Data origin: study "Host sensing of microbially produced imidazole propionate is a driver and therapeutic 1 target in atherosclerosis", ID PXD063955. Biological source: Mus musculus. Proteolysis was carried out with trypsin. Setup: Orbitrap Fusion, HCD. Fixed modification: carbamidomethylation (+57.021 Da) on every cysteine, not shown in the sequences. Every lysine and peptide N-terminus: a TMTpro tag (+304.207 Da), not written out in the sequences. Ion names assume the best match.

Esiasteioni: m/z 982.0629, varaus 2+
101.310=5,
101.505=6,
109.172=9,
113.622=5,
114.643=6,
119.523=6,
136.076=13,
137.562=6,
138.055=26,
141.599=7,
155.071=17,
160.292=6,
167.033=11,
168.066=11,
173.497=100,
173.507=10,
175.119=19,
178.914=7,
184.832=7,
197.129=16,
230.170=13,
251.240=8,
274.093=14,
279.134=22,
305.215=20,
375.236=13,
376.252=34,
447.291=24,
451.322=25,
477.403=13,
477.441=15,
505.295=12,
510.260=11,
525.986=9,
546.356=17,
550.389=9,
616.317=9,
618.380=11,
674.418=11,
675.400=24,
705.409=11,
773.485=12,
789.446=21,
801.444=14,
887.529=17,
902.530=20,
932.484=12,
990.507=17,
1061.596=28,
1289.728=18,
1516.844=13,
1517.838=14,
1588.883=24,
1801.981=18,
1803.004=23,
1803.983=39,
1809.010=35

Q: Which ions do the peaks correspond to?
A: {"y1+": 175.12, "y3+": 375.24, "y9+": 1061.60, "y13+": 1516.84, "b1+": 376.25, "b2+": 447.29, "b3+": 546.36, "b4+": 675.40, "b5+": 789.45, "b6+": 902.53, "b12+": 1588.88, "intact tag": 305.22, "y13+ M+1": 1517.84}

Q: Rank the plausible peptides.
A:
1) AAVENLPTFLVELSR - firm

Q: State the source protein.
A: Importin subunit beta-1 (Kpnb1, P70168), residues 28 to 42.

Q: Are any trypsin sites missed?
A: Count: 0.